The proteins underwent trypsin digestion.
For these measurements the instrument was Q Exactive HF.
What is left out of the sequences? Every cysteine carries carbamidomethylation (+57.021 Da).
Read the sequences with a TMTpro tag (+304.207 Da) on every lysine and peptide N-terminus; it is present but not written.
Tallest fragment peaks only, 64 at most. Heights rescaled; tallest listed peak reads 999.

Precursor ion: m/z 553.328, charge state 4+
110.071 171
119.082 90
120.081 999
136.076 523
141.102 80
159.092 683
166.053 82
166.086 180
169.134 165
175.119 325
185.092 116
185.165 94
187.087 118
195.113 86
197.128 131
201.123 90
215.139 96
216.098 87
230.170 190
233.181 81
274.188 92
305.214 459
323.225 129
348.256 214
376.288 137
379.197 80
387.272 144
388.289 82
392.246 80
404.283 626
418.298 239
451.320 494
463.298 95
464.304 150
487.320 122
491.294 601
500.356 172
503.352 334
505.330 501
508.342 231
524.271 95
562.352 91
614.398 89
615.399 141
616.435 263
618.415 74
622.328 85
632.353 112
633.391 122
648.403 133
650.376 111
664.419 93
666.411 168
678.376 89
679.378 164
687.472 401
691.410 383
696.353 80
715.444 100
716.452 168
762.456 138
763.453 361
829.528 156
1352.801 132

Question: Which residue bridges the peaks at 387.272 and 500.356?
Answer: Difference 113.084, in line with leucine or isoleucine (L/I) (residue mass 113.084).

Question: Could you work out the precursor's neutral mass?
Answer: Take the m/z, subtract 1.00728, multiply what remains by 4, and you get 2209.283 Da.

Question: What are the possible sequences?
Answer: VTWAPPPSIELTNLLVR 99%

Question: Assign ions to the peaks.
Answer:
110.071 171 ?
119.082 90 ?
120.081 999 ?
136.076 523 ?
141.102 80 ?
159.092 683 imm. W
166.053 82 ?
166.086 180 ?
169.134 165 ?
175.119 325 y1
185.092 116 ?
185.165 94 ?
187.087 118 ?
195.113 86 ?
197.128 131 ?
201.123 90 ?
215.139 96 ?
216.098 87 ?
230.170 190 ?
233.181 81 ?
274.188 92 y2
305.214 459 intact tag
323.225 129 ?
348.256 214 ?
376.288 137 a1
379.197 80 internal PPPS
387.272 144 y3
388.289 82 ?
392.246 80 ?
404.283 626 b1
418.298 239 ?
451.320 494 ?
463.298 95 ?
464.304 150 ?
487.320 122 b2-H2O
491.294 601 ?
500.356 172 y4
503.352 334 ?
505.330 501 b2
508.342 231 ?
524.271 95 internal PPSIE
562.352 91 ?
614.398 89 y5
615.399 141 ?
616.435 263 ?
618.415 74 ?
622.328 85 ?
632.353 112 ?
633.391 122 ?
648.403 133 ?
650.376 111 ?
664.419 93 ?
666.411 168 ?
678.376 89 ?
679.378 164 ?
687.472 401 ?
691.410 383 b3
696.353 80 ?
715.444 100 y6
716.452 168 ?
762.456 138 ?
763.453 361 ?
829.528 156 ?
1352.801 132 ?

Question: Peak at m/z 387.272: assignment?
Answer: m/z 387.272 represents y3, namely the last 3 residues (LVR), charge 1+.

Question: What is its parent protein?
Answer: Fibronectin (Fn1, P04937), residues 1375 to 1391.